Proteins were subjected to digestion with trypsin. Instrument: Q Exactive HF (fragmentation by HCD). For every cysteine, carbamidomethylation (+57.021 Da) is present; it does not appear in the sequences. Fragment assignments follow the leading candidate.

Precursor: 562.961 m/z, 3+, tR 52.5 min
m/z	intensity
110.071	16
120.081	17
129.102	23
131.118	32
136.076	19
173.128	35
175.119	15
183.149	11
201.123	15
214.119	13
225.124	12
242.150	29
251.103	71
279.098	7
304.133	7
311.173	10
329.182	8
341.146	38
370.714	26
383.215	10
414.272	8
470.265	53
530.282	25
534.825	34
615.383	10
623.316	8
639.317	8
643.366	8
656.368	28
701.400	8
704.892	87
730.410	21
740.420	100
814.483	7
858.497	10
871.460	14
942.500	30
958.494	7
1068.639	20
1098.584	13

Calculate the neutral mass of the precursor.
1685.861 Da, where the mass equals 3 times (m/z − 1.00728).

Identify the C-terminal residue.
Residue: arginine (R).

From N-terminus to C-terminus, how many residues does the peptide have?
Number of residues: 15.

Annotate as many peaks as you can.
ion	m/z
y1 +R	175.12
y3 +HA	383.22
y4 +F	530.28
y5 +L	643.37
y6 +P	740.42
y6 2+	370.71
y7 +M	871.46
y8 +A	942.50
y10 +GV	1098.58
y11 2+ +M[+15.9949]	623.32
b2 +LQ	242.15
b3 +S	329.18
b2-NH3	225.12
b3-H2O	311.17
internal M[+15.9949]GV	304.13
imm. H	110.07
imm. F	120.08

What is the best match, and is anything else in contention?
LQSIM[+15.9949]GVAMPLFHAR
Posterior probability: 0.90

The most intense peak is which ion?
The peak at m/z 740.420 is y6: the last 6 residues (PLFHAR), charge 1+.

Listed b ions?
b2 and b3.

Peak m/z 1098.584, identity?
m/z 1098.584, ion y10, the last 10 residues (GVAMPLFHAR), charge 1+.

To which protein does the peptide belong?
Acyltransferase (mogat3a, A0A8D2ZPL8), residues 252 to 266; the same sequence is also encoded elsewhere (other genes: 2).